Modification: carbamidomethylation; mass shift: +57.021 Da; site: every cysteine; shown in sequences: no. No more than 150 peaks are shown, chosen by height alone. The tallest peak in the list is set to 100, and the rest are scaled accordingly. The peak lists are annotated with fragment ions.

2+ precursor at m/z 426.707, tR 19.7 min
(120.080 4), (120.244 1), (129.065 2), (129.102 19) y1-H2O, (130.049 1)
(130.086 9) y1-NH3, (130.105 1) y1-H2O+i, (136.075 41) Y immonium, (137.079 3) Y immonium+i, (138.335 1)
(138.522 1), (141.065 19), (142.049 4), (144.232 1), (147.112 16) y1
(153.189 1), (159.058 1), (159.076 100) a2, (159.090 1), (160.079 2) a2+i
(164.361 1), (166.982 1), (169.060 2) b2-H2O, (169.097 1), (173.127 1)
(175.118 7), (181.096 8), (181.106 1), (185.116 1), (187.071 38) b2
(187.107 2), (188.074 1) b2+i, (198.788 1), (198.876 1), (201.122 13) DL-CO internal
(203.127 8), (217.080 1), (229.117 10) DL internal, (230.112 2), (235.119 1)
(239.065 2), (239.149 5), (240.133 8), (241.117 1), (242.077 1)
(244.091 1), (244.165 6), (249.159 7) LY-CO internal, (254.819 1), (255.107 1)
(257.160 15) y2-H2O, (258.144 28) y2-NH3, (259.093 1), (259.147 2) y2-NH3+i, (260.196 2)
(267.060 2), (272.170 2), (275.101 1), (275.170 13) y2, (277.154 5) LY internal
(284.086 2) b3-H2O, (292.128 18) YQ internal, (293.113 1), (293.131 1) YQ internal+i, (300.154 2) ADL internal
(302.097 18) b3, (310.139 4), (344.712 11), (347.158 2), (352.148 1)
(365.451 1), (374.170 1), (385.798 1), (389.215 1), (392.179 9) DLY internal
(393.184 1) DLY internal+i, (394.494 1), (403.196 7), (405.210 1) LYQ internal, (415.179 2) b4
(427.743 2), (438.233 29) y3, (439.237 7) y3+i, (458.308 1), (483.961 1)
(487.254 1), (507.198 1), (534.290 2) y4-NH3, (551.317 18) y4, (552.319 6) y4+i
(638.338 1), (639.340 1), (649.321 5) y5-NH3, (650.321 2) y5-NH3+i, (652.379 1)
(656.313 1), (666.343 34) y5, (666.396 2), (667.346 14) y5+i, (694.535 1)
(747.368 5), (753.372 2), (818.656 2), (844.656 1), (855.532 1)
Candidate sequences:
- DADLYQK (99%)
Modifications: none
Chemical formula: C37H57N9O14
Calculated monoisotopic mass: 851.4025 Da
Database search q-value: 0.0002
From protein: Chitobiosyldiphosphodolichol beta-mannosyltransferase (ALG1, P16661)
Position in protein: 415-421
Organism: Saccharomyces cerevisiae
Neutral mass: 851.399 Da
Order taken from the database: D1-A2

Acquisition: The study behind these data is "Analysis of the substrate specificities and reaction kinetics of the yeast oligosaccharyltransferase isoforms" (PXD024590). The sample was taken from Saccharomyces cerevisiae. Proteins were cut into peptides with trypsin. The spectra come from Q Exactive, and fragmentation was by HCD.